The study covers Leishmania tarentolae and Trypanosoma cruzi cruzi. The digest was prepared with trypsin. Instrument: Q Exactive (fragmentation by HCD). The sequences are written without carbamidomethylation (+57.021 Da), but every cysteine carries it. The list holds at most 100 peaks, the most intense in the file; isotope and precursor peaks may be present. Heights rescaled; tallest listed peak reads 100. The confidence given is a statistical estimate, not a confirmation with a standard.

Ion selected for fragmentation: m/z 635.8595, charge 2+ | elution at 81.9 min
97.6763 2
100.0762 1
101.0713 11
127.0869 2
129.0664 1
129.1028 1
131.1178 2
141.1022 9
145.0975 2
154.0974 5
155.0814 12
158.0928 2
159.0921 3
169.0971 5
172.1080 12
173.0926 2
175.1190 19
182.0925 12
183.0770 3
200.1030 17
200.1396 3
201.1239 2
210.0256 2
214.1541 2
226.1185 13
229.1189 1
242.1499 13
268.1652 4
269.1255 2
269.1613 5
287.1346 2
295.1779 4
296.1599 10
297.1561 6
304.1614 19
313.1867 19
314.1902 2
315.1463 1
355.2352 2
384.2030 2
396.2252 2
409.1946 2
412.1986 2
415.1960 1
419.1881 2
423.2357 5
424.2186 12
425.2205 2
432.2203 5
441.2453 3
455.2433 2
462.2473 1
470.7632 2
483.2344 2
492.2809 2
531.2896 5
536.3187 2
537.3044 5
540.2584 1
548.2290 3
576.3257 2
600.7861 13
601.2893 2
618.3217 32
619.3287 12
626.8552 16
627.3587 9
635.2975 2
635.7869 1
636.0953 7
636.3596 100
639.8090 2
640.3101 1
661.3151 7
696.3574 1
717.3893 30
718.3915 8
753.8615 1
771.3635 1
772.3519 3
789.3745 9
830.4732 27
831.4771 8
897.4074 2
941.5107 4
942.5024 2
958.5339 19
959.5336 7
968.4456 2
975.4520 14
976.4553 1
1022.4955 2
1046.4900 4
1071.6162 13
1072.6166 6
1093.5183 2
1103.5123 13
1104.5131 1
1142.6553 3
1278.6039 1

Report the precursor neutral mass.
Evaluating 2 × (m/z − 1.00728) gives 1269.704 Da.

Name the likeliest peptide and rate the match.
- QALQLVSVQER (99%)

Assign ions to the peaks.
y5 = 618.3217, y6 = 717.3893, y7 = 830.4732, y2 = 304.1614, y1 = 175.1190, y8 = 958.5339, b3 = 313.1867, b2 = 200.1030, prec-H2O++ = 626.8552, y9 = 1071.6162, int. LQ = 242.1499, b4-NH3 = 424.2186, y5 M+1 = 619.3287, a2 = 172.1080, b2-H2O = 182.0925, a1 = 101.0713, b3-NH3 = 296.1599, prec-H2O++ M+1 = 627.3587, y7 M+1 = 831.4771, y6 M+1 = 718.3915, y8 M+1 = 959.5336, y9 M+1 = 1072.6166, b5-NH3 = 537.3044, y3 = 432.2203, b4-H2O = 423.2357, y4 = 531.2896, y8-NH3 = 941.5107, b3-H2O = 295.1779, b4 = 441.2453, y10 = 1142.6553, b2-NH3 = 183.0770, y2-NH3 = 287.1346, b3 M+1 = 314.1902, y1-NH3 = 158.0928, y8-H2O++ = 470.7632, b4-NH3 M+1 = 425.2205, int. LQ-CO = 214.1541, int. LQL = 355.2352, y3-NH3 = 415.1960